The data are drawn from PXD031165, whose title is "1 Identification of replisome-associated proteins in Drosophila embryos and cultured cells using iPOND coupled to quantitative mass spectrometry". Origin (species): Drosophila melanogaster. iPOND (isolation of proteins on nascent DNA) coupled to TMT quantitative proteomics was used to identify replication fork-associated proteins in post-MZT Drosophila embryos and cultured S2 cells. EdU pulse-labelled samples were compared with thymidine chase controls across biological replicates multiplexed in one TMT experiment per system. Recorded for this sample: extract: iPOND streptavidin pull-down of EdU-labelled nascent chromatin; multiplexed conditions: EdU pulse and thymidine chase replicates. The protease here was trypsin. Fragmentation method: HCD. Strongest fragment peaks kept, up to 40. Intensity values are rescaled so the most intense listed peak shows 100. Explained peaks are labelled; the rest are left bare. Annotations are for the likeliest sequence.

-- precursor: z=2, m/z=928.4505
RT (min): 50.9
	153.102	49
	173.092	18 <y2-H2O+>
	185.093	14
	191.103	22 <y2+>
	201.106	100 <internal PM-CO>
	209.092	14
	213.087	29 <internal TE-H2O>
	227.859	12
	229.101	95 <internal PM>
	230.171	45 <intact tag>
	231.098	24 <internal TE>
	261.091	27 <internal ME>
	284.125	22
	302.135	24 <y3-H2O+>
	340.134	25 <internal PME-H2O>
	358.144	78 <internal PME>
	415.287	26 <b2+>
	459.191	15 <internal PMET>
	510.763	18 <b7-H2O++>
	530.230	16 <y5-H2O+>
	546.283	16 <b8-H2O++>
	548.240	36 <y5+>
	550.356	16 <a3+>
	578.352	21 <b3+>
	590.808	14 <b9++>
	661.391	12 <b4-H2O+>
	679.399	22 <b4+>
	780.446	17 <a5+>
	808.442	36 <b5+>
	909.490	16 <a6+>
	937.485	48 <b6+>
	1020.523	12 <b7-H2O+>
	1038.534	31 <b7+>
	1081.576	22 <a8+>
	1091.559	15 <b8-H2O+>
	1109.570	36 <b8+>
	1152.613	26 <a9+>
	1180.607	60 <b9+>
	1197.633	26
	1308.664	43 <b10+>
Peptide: GK[TMT6plex]YTEETAAQPMETA (99%)
Molecular formula: C76[13C]4H127N18[15N]O29S | Error: -0.4 ppm | Bonds covered: 10 of 14 | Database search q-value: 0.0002 | Source protein: GEO07453p1 (RpL26, Q9VVU2) | Protein positions: 135-149 | Precursor neutral mass: 1854.886 Da | Order not fixed by the main ion series: G1-K2, P11-E13, T14-A15